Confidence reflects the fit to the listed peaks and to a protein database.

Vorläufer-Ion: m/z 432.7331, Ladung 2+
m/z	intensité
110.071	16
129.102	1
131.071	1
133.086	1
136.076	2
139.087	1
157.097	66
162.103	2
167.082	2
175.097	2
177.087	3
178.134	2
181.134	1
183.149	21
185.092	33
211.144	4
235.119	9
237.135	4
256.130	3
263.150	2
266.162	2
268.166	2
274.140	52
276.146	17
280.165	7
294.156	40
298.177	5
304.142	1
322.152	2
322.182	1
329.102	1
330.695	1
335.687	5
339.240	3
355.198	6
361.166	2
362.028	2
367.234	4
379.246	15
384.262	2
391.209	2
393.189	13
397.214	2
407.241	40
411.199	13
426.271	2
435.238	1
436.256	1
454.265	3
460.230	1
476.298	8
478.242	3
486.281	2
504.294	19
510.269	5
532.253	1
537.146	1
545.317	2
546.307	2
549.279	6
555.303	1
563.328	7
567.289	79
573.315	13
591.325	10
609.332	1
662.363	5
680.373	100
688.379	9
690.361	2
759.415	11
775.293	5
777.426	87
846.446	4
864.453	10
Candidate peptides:
- SPLGVHPSA [0.99]
Modified residues: none
Calculated mass: 863.4501 Da
Precursor mass error: +1.8 ppm
Cleavages seen: 7 of 8
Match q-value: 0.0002
From protein: Zinc finger E-box-binding homeobox 2 (ZEB2, O60315)
Taxon: Homo sapiens
Measured neutral mass: 863.452 Da
Labelled peaks:
y7 680.373
y8 777.426
y6 567.289
a2 157.097
y3 274.140
internal GVH 294.156
internal LGVH 407.241
b2 185.092
internal PL-28 183.149
internal PLGVH 504.294
Imm-H 110.071
b6-18 573.315
y4 411.199
y4-18 393.189
y8-18 759.415
b6 591.325
prec 864.453
internal HP 235.119
b7 688.379
a6 563.328
b3-18 280.165
y6-18 549.279
b4 355.198
b3 298.177
y7-18 662.363
b7-18(2+) 335.687
y5 510.269
internal PLGV 367.234
internal PL 211.144
internal VH 237.135
y2 177.087
b5 454.265
y3-18 256.130
a5 426.271
internal GVHP 391.209
internal HPS 322.152
internal PLG 268.166
b2-18 167.082
b5-18 436.256
internal HPS-18 304.142

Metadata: Organism: Homo sapiens. The sample: material: primary tumor tissue (large intestine); clinical group: mucinous adenocarcinoma; extract: HLA class I peptides (W6/32 immunoprecipitation). No protease was used to prepare these peptides. These spectra were measured on Orbitrap Ascend.